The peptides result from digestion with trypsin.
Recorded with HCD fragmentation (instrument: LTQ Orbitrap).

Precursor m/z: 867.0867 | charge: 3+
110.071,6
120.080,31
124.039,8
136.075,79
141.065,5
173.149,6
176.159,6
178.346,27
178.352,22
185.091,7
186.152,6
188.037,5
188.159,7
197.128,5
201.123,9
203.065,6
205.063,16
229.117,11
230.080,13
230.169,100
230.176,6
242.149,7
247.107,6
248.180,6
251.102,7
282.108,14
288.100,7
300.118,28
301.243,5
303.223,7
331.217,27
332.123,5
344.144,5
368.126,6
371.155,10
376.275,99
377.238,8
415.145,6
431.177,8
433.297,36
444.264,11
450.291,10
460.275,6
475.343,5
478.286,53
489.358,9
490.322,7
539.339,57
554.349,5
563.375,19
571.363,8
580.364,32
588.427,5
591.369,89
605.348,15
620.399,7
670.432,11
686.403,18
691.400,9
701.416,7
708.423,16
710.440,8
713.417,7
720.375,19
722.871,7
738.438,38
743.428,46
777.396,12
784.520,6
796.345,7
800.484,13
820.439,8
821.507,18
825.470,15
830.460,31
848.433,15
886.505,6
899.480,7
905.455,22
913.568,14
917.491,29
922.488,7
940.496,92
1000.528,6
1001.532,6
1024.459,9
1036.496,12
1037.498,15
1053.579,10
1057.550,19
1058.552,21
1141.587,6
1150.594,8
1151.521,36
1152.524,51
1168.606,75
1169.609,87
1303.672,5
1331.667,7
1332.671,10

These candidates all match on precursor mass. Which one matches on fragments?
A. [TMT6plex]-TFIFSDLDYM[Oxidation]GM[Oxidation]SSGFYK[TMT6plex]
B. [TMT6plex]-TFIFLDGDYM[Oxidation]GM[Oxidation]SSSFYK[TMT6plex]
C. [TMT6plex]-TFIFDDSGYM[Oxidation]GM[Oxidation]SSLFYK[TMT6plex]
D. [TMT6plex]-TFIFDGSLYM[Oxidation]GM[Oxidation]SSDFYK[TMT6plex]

The answer is [TMT6plex]-TFIFSDLDYM[Oxidation]GM[Oxidation]SSGFYK[TMT6plex], option A. Compare the matched b and y ions: 15 for A, 7 for B, 7 for C and 7 for D.

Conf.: almost certain
What each peak is: 376.275 is y1 +K[TMT6plex]; 539.339 is y2 +Y; 686.403 is y3 +F; 743.428 is y4 +G; 830.460 is y5 +S; 917.491 is y6 +S; 331.217 is b1 +[TMT6plex]-T; 478.286 is b2 +F; 591.369 is b3 +I; 738.438 is b4 +F; 825.470 is b5 +S; 940.496 is b6 +D; 1053.579 is b7 +L; 1168.606 is b8 +D; 1331.667 is b9 +Y; 899.480 is y6-H2O; 1000.528 is y7-CH4SO; 1057.550 is y8-CH4SO; 460.275 is b2-H2O; 922.488 is b6-H2O; 1150.594 is b8-H2O; 303.223 is a1; 450.291 is a2; 563.375 is a3; 710.440 is a4; 1303.672 is a9; 201.123 is internal DL-CO; 203.065 is internal SD; 205.063 is internal M[Oxidation]G; 229.117 is internal DL; 344.144 is internal DLD; 368.126 is internal YM[Oxidation]G; 431.177 is internal SDLD; 120.080 is F immonium; 136.075 is Y immonium; 230.169 is intact tag; 1001.532 is y7-CH4SO 13C; 1058.552 is y8-CH4SO 13C; 1169.609 is b8 13C; 1332.671 is b9 13C